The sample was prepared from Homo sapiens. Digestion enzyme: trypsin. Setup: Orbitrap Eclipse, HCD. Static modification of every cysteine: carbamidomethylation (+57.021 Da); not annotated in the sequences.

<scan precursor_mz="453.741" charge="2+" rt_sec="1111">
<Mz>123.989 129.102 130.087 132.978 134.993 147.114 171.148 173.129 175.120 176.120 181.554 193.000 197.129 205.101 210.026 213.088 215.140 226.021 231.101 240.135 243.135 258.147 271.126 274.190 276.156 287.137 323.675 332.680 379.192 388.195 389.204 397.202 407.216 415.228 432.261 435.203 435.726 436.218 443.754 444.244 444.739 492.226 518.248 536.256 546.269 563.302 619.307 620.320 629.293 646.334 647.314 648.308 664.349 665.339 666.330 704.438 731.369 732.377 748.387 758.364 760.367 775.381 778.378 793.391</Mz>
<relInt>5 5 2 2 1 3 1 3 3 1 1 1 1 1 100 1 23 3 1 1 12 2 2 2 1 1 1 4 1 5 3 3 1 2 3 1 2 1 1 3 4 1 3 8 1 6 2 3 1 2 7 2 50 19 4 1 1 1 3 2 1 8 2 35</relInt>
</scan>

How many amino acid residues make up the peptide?
A total of 7 residues.

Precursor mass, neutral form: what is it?
A neutral mass of 905.467 Da follows from (m/z − 1.00728) × 2.

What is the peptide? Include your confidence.
IETMREK
ID confidence: very strong, 99%
Next best: none close

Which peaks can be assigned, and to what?
664.349: y5
793.391: y6
215.140: a2
243.135: b2
775.381: y6-H2O
647.314: y5-NH3
563.302: y4
388.195: y6-H2O++
129.102: y1-H2O
444.739: precursor-H2O++
332.680: y5++
397.202: y6++
147.114: y1
432.261: y3
646.334: y5-H2O
258.147: y2-H2O
415.228: y3-NH3
130.087: y1-NH3
323.675: y5-H2O++
546.269: y4-NH3
231.101: internal-ET
760.367: b6
276.156: y2
732.377: a6
213.088: internal-ET-H2O

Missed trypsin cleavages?
1, namely after R5.

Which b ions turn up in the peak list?
b2 and b6.

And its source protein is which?
Albumin (ALB, P02769, Bos taurus), residues 205 to 211.